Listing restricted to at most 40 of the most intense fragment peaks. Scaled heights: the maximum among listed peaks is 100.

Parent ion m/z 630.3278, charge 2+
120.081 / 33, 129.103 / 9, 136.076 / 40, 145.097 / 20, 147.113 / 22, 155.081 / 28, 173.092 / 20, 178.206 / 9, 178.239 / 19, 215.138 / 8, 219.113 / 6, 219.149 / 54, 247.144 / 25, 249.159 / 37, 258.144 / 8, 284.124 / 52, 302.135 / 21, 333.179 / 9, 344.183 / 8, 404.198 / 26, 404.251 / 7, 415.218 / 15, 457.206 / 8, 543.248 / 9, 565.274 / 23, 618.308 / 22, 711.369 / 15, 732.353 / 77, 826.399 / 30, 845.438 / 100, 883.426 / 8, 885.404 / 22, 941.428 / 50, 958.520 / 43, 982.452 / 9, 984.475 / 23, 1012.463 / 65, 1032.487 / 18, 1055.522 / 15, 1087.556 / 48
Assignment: ATELLNNDLEK
Estimated confidence: 99%
Modified residues: none; Molecular formula: C53H90N14O21; Calculated mass: 1258.6405 Da; Intensity explained: 47%; Bonds covered: 6 of 10; Source protein: [histone H3]-trimethyl-L-lysine(4) demethylase (LOC113495873, A0A7E5VQQ5); Order taken from the database: A1-T2, N7-E10
Peak labels: 147.113 = y1; 618.308 = y5; 732.353 = y6; 845.438 = y7; 958.520 = y8; 1087.556 = y9; 173.092 = b2; 302.135 = b3; 415.218 = b4; 129.103 = y1-H2O; 258.144 = y2-H2O; 155.081 = b2-H2O; 284.124 = b3-H2O; 145.097 = a2; 344.183 = int TEL; 457.206 = int LNND

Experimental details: The study covers Spodoptera frugiperda and Trichoplusia ni. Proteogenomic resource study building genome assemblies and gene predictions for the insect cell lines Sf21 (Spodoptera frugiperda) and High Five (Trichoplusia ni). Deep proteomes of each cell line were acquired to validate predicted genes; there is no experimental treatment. The digestion used trypsin. Fragments with a clear isotope pattern were recalculated as singly charged ions.